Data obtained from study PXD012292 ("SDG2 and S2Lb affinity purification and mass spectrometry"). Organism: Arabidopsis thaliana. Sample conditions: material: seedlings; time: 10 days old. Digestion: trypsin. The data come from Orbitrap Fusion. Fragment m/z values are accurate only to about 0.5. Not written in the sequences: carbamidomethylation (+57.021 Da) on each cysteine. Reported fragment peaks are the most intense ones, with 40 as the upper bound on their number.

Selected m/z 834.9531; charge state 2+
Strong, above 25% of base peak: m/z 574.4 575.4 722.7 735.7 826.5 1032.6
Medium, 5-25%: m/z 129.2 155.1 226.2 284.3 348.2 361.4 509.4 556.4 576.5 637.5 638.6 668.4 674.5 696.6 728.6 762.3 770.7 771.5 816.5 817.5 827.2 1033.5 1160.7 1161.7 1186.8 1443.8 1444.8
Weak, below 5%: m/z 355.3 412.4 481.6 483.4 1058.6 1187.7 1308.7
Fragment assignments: no ion series assigned
Sequence: unidentified
Precursor neutral mass: 1667.892 Da